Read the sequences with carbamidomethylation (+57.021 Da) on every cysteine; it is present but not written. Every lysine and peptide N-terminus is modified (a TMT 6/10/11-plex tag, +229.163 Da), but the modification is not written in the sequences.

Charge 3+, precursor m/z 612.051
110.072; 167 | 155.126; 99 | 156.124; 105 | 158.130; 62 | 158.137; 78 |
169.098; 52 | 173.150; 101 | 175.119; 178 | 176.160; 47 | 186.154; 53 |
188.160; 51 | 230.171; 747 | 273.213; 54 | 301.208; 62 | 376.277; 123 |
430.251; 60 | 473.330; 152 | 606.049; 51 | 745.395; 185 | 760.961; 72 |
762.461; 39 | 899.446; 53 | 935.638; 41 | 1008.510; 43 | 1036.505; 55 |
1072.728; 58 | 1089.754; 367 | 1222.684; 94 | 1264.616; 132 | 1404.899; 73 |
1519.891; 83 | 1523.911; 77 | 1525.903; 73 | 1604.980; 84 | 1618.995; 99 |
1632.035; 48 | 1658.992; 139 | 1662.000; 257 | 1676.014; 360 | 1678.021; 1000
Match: AESIDKKISR
How sure: 90%
Next best: -
Modifications: only the fixed ones | Formula: C72[13C]12H147N18[15N]3O23 | Calculated monoisotopic mass: 1833.1292 Da | Matched intensity: 32% | Protein's organism: Homo sapiens
Peak assignments:
110.072; 167 <?> | 155.126; 99 <?> | 156.124; 105 <?> | 158.130; 62 <?> | 158.137; 78 <?> |
169.098; 52 <?> | 173.150; 101 <?> | 175.119; 178 <y1> | 176.160; 47 <?> | 186.154; 53 <?> |
188.160; 51 <?> | 230.171; 747 <whole tag> | 273.213; 54 <a1> | 301.208; 62 <b1> | 376.277; 123 <?> |
430.251; 60 <b2> | 473.330; 152 <?> | 606.049; 51 <prec-H2O³⁺> | 745.395; 185 <b5> | 760.961; 72 <?> |
762.461; 39 <?> | 899.446; 53 <?> | 935.638; 41 <?> | 1008.510; 43 <?> | 1036.505; 55 <?> |
1072.728; 58 <y5-NH3> | 1089.754; 367 <y5> | 1222.684; 94 <?> | 1264.616; 132 <?> | 1404.899; 73 <y8> |
1519.891; 83 <?> | 1523.911; 77 <?> | 1525.903; 73 <?> | 1604.980; 84 <?> | 1618.995; 99 <?> |
1632.035; 48 <?> | 1658.992; 139 <?> | 1662.000; 257 <?> | 1676.014; 360 <?> | 1678.021; 1000 <?>

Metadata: Sample from Homo sapiens. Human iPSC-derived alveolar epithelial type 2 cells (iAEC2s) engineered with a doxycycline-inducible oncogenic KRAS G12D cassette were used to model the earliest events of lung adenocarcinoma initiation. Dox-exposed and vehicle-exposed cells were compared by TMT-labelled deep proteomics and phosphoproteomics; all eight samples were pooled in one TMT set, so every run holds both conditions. The proteins underwent trypsin digestion. These spectra were measured on Q Exactive HF-X. The software merged each recognised isotope cluster into one peak at charge 1.